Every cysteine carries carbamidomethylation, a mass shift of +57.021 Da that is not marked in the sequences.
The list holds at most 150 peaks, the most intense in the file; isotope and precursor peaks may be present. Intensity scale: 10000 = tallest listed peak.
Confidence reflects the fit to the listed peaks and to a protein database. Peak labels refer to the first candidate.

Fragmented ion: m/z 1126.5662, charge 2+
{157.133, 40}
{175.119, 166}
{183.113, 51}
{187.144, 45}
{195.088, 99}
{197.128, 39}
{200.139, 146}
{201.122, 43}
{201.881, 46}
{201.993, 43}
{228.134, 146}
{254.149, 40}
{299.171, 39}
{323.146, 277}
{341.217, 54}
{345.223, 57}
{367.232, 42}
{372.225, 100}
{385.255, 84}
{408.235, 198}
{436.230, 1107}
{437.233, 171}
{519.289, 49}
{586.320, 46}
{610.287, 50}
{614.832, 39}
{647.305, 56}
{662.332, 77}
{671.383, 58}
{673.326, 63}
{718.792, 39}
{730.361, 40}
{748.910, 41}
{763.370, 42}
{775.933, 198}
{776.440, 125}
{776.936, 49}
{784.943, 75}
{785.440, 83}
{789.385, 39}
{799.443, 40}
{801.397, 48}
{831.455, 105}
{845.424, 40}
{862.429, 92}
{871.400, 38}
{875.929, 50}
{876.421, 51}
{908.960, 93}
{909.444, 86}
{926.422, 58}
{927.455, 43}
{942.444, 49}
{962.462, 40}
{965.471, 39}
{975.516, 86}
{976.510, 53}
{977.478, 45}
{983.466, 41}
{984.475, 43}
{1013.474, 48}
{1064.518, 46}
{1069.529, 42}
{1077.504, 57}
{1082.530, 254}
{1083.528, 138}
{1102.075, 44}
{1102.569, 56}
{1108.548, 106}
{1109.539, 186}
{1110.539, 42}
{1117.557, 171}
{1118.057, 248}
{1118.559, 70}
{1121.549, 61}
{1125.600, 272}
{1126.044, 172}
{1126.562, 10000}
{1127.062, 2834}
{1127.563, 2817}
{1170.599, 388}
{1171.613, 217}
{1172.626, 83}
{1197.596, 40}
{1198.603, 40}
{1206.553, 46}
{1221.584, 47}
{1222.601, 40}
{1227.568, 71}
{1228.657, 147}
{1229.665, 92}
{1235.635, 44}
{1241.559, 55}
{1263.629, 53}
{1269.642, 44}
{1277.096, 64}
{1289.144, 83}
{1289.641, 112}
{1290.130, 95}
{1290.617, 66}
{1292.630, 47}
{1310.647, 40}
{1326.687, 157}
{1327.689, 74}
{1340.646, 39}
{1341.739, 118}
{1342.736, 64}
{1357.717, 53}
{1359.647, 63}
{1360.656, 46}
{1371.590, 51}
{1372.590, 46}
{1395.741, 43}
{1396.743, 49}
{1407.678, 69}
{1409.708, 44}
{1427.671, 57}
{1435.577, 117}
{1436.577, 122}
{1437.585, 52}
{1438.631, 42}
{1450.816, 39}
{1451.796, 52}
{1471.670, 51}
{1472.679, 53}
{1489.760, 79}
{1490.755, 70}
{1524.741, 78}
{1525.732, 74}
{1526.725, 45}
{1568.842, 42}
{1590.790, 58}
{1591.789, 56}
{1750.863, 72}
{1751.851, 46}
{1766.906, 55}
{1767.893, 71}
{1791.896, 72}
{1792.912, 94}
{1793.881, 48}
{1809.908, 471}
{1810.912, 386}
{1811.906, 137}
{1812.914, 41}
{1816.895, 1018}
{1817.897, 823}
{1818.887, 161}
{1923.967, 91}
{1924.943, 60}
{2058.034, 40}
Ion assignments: 175.119 y1 +R | 345.223 y3 +GI | 845.424 y7 | 1170.599 y10 +PVE | 1326.687 y12 +GV | 1489.760 y13 +Y | 1590.790 y14 +T | 1816.895 y16 +PE | 908.960 y16^2+ | 2058.034 y19 +GAI | 195.088 b2 +HG | 323.146 b4 +GA | 436.230 b5 +I | 662.332 b7 +PE | 763.370 b8 +T | 926.422 b9 +Y | 983.466 b10 +G | 1082.530 b11 +V | 1407.678 b14 +PVE | 1064.518 b11-18 | 408.235 a5 | 1117.557 prec-18^2+ | 1126.562 prec^2+ | 197.128 internal VP | 254.149 internal GVP | 299.171 internal GGAI | 647.305 internal PETYGV | 437.233 b5 isotope | 984.475 b10 isotope | 1083.528 b11 isotope | 1118.057 prec-18^2+ isotope | 1118.559 prec-18^2+ 2nd isotope | 1127.062 prec^2+ isotope | 1127.563 prec^2+ 2nd isotope | 1327.689 y12 isotope | 1490.755 y13 isotope | 1591.789 y14 isotope | 1817.897 y16 isotope | 1818.887 y16 2nd isotope
Best hit: HGGAIPETYGVPVEEIQ(+0.98)EGIR
Probability: 95%
Mods: deamidation on Q17; Formula: C99H154N26O34; Theoretical neutral mass: 2251.1121 Da; Precursor mass error: +2.6 ppm; Intensity explained: 73%; Bonds covered: 11 of 20; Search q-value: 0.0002; Neutral mass: 2251.118 Da; Order not shown by the fragments: H1-G2, G3-A4, P6-E7, P12-E14, E15-E18, G19-I20

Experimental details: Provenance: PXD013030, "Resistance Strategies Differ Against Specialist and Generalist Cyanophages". Experimental condition: organism: Synechococcus; treatment: uninfected. Proteolytic enzyme: trypsin. Fragmentation was carried out by HCD, with Q Exactive as the instrument.